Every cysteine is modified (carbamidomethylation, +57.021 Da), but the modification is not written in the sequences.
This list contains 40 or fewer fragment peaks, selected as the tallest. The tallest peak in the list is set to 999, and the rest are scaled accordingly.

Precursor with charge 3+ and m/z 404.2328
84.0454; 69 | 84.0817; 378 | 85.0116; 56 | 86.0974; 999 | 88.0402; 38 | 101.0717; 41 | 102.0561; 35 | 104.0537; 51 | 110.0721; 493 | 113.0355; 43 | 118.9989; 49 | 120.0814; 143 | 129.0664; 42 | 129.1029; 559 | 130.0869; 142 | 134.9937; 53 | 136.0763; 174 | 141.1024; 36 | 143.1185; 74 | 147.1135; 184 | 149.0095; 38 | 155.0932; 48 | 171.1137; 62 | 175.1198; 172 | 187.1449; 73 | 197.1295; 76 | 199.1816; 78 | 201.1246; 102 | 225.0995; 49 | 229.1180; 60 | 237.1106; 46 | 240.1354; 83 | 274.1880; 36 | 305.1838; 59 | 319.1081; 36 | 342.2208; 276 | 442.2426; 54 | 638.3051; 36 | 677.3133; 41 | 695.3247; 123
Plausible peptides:
* EKIDLAVHSAK [0.90]
Chemical formula: C53H91N15O17 | Theoretical neutral mass: 1209.6717 Da | Share of listed intensity explained: 66% | Bond coverage: 3 of 10 | Protein: Porphobilinogen deaminase (HemC, Q1Q7D2) | Protein's organism: Kuenenia stuttgartiensis
Peak identities: E-H2O immonium (84.0454); K-NH3 immonium (84.0817); L/I immonium (86.0974); D immonium (88.0402); a1 (102.0561); H immonium (110.0721); y1-H2O (129.1029); y1-NH3 (130.0869); int. AV-CO (143.1185); y1 (147.1135); int. AV (171.1137); y2-NH3 (201.1246); int. HS (225.0995); int. ID (229.1180); b2-H2O (240.1354); y3 (305.1838); y4 (442.2426)

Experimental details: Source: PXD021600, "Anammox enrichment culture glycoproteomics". The study's record names Candidatus Kuenenia stuttgartensis and Candidatus Brocadia sapporoensis. Experimental condition: material: enrichment culture biomass. Digested with trypsin. Instrument = Q Exactive; fragmentation = HCD.